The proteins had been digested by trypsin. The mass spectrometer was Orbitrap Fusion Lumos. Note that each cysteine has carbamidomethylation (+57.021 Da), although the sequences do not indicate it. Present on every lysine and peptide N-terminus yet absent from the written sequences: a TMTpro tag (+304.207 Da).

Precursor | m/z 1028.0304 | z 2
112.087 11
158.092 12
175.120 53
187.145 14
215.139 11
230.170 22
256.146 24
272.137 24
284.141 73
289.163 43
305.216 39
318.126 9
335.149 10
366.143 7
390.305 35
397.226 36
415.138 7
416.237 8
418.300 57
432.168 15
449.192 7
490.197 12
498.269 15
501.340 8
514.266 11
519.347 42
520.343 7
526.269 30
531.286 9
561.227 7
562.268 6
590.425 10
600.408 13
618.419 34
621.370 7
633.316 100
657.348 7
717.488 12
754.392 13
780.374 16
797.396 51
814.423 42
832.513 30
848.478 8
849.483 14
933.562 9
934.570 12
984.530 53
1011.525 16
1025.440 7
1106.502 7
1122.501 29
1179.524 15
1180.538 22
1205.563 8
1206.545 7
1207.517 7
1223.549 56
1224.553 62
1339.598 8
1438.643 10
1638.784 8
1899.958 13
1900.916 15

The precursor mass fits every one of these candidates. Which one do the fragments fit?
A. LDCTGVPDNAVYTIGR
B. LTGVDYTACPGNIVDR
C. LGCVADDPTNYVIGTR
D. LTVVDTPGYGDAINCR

D, i.e. LTVVDTPGYGDAINCR. The number of matched b and y ions is 2 for A, 3 for B, 2 for C and 14 for D.

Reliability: almost certain
Ion assignments:
ion	m/z
y5	633.32
y11 isotope	1224.55
b1	418.30
y11	1223.55
y1	175.12
b2	519.35
tag ion	305.22
a1	390.31
b3	618.42
b5	832.51
y10	1122.50
y3-NH3	432.17
b3-H2O	600.41
y1-NH3	158.09
int(PGYGD)	490.20
b4	717.49
imm(R-NH3)	112.09
a3	590.43
y2	335.15
b6	933.56
y2-NH3	318.13
b2-H2O	501.34
int(PGYGDA)	561.23
y3	449.19
y9	1025.44
y4	562.27